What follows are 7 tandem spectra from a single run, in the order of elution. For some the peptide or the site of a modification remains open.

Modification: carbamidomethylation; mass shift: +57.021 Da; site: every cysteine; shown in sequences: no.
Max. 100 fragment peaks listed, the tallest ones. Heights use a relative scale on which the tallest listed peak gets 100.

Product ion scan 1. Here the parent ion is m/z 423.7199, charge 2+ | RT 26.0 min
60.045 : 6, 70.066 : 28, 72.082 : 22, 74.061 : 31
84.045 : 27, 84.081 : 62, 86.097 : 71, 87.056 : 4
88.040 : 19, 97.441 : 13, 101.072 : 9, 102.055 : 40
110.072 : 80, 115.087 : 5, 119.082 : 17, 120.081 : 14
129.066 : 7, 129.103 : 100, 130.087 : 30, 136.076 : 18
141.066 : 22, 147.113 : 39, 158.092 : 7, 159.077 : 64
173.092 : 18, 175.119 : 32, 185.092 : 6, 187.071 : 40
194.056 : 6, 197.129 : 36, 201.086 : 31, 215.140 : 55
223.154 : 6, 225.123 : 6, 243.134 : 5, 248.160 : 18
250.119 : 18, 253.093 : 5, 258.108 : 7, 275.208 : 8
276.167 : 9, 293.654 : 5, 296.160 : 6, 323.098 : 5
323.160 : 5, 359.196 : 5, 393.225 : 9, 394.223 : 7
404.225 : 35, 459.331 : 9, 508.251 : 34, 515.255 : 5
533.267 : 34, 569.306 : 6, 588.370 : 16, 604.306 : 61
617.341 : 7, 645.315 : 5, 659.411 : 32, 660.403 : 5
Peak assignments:
86.10 → imm L/I
604.31 → y5
215.14 → a2
102.06 → a1
404.23 → y3
533.27 → y4
175.12 → y1
74.06 → imm T
84.05 → imm E-H2O
276.17 → y2
101.07 → imm Q
158.09 → y1-NH3
296.16 → b3-H2O
225.12 → b2-H2O
293.65 → y5-H2O 2+
515.26 → y4-H2O
243.13 → b2
359.20 → y6 2+
Top candidate: ELAEQTR - strong, 95%
Formula: C34H59N11O14 | Precursor mass error: +1.1 ppm | Explained intensity: 33%

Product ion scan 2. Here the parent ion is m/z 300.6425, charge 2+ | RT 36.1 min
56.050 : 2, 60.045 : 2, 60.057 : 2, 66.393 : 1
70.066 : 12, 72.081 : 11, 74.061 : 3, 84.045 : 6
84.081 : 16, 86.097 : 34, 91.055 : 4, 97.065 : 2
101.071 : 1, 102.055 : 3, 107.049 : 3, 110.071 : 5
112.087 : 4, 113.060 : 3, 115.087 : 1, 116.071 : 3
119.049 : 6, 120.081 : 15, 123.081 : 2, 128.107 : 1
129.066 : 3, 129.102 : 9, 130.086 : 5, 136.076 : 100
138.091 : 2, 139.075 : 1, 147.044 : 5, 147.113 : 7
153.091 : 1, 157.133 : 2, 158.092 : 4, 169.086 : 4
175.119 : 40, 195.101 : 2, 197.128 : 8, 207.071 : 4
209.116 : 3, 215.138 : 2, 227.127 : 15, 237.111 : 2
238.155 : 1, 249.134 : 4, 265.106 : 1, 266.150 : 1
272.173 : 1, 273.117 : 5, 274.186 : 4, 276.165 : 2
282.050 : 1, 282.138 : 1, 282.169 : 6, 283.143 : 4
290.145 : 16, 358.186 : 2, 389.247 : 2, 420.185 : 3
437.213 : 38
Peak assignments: nothing assigned
Top candidate: not identified

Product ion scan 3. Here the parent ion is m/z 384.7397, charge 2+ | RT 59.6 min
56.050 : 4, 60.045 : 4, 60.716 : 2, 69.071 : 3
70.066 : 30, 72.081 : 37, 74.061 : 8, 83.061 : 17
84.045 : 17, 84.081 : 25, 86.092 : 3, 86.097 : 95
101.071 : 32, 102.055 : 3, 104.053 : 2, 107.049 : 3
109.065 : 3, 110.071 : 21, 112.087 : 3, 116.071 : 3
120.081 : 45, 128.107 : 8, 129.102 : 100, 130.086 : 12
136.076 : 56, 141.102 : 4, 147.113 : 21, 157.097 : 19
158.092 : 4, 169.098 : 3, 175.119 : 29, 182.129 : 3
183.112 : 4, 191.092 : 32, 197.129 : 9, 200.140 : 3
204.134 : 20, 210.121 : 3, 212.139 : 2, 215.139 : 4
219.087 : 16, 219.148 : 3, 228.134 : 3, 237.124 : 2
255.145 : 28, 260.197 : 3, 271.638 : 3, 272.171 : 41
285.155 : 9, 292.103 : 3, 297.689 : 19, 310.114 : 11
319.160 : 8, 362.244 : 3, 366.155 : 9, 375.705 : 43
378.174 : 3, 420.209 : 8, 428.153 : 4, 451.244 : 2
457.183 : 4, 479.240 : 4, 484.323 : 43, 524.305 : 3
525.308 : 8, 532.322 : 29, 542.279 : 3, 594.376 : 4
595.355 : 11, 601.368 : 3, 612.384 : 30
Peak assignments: nothing assigned
Top candidate: unidentified

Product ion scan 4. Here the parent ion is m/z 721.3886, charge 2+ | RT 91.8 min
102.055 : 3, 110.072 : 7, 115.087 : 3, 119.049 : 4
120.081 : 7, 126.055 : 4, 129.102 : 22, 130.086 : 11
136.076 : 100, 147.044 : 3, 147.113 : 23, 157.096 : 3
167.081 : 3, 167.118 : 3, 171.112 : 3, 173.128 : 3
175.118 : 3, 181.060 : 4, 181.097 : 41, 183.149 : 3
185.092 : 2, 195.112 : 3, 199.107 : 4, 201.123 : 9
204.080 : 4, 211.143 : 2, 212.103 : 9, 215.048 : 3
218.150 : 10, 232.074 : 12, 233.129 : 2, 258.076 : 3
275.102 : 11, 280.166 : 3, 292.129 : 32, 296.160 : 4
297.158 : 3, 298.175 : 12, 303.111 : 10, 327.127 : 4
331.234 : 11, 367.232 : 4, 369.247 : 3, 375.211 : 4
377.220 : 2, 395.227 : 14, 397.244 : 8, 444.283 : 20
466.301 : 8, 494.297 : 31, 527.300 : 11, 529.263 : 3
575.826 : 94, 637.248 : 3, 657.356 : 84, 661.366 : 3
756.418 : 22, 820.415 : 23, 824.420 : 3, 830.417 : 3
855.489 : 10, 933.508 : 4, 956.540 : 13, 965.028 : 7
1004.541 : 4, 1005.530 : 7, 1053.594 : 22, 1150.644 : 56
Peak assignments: nothing assigned
Top candidate: none found

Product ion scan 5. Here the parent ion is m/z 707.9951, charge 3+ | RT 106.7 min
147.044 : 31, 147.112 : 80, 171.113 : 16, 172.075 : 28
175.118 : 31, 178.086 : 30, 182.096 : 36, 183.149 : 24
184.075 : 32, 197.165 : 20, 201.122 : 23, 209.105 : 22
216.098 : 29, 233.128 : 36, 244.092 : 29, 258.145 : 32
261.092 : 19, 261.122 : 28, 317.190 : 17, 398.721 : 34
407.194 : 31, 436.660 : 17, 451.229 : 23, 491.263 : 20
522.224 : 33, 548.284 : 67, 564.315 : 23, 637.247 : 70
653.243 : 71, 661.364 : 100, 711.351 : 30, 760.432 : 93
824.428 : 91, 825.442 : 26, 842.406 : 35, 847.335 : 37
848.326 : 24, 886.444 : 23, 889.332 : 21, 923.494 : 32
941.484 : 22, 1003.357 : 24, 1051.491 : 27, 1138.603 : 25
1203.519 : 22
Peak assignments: nothing assigned
Top candidate: unidentified

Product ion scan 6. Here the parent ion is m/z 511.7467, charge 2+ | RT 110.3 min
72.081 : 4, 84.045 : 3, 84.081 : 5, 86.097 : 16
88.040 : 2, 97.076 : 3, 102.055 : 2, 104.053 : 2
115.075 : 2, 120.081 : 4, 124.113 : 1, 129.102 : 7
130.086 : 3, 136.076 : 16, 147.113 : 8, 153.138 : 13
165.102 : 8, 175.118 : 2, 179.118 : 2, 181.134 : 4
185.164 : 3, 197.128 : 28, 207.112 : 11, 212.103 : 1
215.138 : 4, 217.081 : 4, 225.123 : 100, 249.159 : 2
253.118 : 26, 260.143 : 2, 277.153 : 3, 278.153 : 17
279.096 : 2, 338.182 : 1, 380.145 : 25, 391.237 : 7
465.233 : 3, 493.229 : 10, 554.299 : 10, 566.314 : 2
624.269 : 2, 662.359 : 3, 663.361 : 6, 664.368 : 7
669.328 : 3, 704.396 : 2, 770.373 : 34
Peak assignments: nothing assigned
Top candidate: no reliable match

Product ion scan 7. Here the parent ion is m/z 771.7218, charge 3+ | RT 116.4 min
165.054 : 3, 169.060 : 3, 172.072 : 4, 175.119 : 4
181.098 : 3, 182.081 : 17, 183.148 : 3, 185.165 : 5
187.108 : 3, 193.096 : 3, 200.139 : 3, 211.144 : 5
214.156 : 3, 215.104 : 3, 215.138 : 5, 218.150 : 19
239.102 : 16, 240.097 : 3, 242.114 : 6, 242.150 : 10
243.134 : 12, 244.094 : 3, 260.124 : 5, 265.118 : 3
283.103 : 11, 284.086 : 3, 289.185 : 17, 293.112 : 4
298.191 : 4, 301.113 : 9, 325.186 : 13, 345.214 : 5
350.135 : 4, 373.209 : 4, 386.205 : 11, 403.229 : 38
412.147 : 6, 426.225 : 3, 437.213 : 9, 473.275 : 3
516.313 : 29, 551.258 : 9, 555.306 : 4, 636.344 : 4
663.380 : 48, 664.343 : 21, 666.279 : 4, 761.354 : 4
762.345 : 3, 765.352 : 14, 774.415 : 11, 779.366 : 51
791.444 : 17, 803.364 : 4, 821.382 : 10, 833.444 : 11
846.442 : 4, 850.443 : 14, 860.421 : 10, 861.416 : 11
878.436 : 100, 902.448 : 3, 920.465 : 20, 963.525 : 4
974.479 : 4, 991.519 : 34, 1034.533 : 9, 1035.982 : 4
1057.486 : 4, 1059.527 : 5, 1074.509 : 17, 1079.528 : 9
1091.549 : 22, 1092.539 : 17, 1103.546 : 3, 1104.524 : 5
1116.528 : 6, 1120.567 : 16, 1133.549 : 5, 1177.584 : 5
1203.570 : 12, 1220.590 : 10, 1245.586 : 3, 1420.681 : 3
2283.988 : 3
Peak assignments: nothing assigned
Top candidate: not identified

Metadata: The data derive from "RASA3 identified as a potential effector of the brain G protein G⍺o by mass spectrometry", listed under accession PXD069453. Species of origin: Mus musculus. The sample: material: whole brain lysate immunoprecipitate; treatment: control IgG IP; extract: gel plug in-gel tryptic digest. Proteins were cut into peptides with trypsin. Recorded on Q Exactive Plus.